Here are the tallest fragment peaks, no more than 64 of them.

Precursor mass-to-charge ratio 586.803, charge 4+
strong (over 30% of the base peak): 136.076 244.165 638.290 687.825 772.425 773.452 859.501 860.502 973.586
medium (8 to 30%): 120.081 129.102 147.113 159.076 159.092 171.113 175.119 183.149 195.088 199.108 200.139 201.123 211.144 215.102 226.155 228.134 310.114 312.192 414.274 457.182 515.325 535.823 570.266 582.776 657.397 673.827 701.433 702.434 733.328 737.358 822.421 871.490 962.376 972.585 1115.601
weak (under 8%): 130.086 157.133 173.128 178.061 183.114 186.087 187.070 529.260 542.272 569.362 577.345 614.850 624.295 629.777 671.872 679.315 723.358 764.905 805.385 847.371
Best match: GHDFLYNDKGQVVVDAATGLPK
Confidence: 99%
Modified residues: none | Elemental formula: C105H162N28O33 | Intensity explained: 52% | Residues the ladder does not order: G1-H2, D8-Q11, A16-T18, G19-L20
Peak labels:
244.17,y2
772.43,y8
638.29,b11^2+
136.08,imm. Y
687.83,b12^2+
129.10,y1-18
871.49,y9
171.11,internal GL
195.09,b2
570.27,b5
183.15,internal LP-28
120.08,imm. F
657.40,y7
310.11,b3
147.11,y1
733.33,b6
457.18,b4
211.14,internal LP
215.10,internal VD
159.08,internal TG
414.27,y4
226.16,y2-18
737.36,b13^2+
200.14,internal QV-28
228.13,internal QV
679.32,b12-17^2+
186.09,internal GQ
629.78,b11-17^2+
542.27,a5
187.07,internal DA
130.09,y1-17
847.37,b7

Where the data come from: The protein sample was treated with trypsin for digestion. Acquisition: HCD on Q Exactive HF.